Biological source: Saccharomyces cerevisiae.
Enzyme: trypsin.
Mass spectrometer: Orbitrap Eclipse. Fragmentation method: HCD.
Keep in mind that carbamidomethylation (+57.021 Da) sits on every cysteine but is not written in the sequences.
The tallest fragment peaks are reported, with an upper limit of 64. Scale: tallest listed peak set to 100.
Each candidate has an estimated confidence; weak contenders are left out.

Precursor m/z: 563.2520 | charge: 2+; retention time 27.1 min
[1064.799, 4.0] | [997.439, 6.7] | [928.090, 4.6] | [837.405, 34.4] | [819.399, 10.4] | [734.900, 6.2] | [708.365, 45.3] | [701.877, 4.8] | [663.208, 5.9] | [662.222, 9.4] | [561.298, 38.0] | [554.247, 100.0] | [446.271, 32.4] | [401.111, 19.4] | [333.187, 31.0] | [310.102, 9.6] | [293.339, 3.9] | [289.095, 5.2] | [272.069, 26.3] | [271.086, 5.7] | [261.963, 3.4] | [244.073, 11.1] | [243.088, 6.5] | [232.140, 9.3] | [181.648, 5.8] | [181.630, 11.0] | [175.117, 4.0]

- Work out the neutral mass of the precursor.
  First m/z − 1.00728, then × 2: 1124.489 Da.

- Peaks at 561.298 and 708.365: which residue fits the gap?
  A residue mass of 147.068, that of phenylalanine (F), matches the observed gap of 147.067.

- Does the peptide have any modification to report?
  Modifications to report: none.

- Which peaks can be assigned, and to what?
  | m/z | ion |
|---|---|
| 175.117 | y1 |
| 232.140 | y2 |
| 333.187 | y3 |
| 446.271 | y4 |
| 561.298 | y5 |
| 708.365 | y6 |
| 837.405 | y7 |
| 997.439 | y8 |
| 289.095 | b2 |
| 819.399 | y7-H2O |
| 271.086 | b2-H2O |
| 272.069 | b2-NH3 |
| 401.111 | b3-NH3 |
| 662.222 | b5-H2O |
| 663.208 | b5-NH3 |
| 554.247 | prec-H2O 2+ |

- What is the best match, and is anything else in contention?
  QCEFDITGR (almost certain, 99%)

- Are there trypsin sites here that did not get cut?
  Zero.

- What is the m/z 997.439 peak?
  The ion observed at m/z 997.439 is y8. It represents the last 8 residues (CEFDITGR), charge 1+.